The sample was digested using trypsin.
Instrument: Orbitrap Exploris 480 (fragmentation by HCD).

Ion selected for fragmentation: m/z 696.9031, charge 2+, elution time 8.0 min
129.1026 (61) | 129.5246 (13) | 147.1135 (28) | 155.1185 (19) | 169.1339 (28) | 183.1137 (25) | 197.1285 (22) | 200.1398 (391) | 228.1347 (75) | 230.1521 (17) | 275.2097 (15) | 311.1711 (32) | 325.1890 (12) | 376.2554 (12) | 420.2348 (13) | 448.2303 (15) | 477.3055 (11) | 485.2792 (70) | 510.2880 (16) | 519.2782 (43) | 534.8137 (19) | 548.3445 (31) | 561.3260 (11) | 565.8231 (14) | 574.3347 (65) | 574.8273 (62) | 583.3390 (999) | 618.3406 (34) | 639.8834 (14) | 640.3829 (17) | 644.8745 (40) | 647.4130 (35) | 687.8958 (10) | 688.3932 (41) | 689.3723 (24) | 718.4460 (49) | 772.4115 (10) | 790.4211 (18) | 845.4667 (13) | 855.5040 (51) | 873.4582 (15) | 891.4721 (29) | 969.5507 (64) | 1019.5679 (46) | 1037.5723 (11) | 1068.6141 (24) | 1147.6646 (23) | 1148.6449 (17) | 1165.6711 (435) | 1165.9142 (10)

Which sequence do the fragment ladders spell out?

For precursor m/z 696.9031 and charge 2+: neutral mass 1391.792 Da.

Starting from water plus a proton (19.018), the y series reads from the C-terminus:
y1 147.1135: +128.0957 = K
y2 275.2097: +128.0962 = K
y3 376.2554: +101.0457 = T
y4 477.3055: +101.0501 = T
y5 548.3445: +71.0390 = A
y6 647.4130: +99.0685 = V
y7 718.4460: +71.0330 = A
y8 855.5040: +137.0580 = H
y9 969.5507: +114.0467 = N
y10 1068.6141: +99.0634 = V
y11 1165.6711: +97.0570 = P
From: last y ion; to: whole peptide (MH+); difference: 227.13 = perhaps A + R, or L/I + N, or Q + V (order unknown)

b series (read from the N-terminus; start 1.007, a proton):
b2 228.1347: +227.1274 = perhaps A + R, or L/I + N, or Q + V (order unknown)
b3 325.1890: +97.0543 = P
b ion 845.4667: +520.2777 = an open gap

Reading, N- to C-terminus: {227.1274}PVNHAVATTKK (unresolved stretches are given as masses).

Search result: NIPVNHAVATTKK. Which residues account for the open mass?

227.1274 Da is NI, whose residues add up to 227.127.
Calculated mass 1391.788 Da; observed 1391.792 Da.

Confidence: 0.99
Assigned peaks: 129.1026 -> y1-H2O, 147.1135 -> y1, 169.1339 -> int(PV-CO), 197.1285 -> int(PV), 200.1398 -> a2, 228.1347 -> b2, 230.1521 -> int(TK), 275.2097 -> y2, 311.1711 -> int(PVN), 325.1890 -> b3, 376.2554 -> y3, 448.2303 -> int(PVNH), 477.3055 -> y4, 485.2792 -> y9++, 534.8137 -> y10++, 548.3445 -> y5, 574.3347 -> y11-H2O++, 574.8273 -> y11-NH3++, 583.3390 -> y11++, 618.3406 -> int(PVNHAV), 639.8834 -> y12++, 640.3829 -> y12++ M+1, 647.4130 -> y6, 687.8958 -> parent-H2O++, 688.3932 -> parent-NH3++, 718.4460 -> y7, 845.4667 -> b8, 855.5040 -> y8, 969.5507 -> y9, 1068.6141 -> y10, 1147.6646 -> y11-H2O, 1148.6449 -> y11-NH3, 1165.6711 -> y11